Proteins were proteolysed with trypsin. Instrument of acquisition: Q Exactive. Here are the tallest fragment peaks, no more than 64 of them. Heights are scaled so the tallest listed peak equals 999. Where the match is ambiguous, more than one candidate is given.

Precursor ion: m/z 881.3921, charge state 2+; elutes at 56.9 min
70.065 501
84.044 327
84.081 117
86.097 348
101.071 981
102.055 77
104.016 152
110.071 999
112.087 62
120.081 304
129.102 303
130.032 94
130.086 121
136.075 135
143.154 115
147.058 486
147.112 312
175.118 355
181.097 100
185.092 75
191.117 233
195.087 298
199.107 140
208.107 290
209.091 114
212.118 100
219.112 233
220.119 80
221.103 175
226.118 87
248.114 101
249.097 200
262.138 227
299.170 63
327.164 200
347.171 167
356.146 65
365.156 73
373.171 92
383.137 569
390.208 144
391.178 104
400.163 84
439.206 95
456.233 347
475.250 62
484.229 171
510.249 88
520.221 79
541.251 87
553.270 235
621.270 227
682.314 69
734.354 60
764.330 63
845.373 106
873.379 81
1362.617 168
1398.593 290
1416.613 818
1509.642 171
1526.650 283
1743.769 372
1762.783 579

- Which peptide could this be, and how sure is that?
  {"QPC[Propionamide]PSESDIITEEDK": 0.99}

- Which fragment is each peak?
  imm(P) (70.07), imm(E-H2O) (84.04), imm(K-NH3) (84.08), imm(L/I) (86.10), a1 (101.07), imm(E) (102.06), y1-H2O (129.10), y1-NH3 (130.09), y1 (147.11), b2-H2O (208.11), b2-NH3 (209.09), b2 (226.12), y2 (262.14), y3-H2O (373.17), b3-NH3 (383.14), y3 (391.18), b3 (400.16), y4 (520.22), y5 (621.27), y6 (734.35), y12 (1362.62)
Further peaks fit a co-eluting peptide: FAQHGTFEYEYSQR, 2+, precursor 881.89. Ions: y1 (175.12), b2 (219.11), b3 (347.17), y3 (390.21), b4 (484.23), b5 (541.25), y4 (553.27), y5 (682.31), y6 (845.37), y11 (1416.61)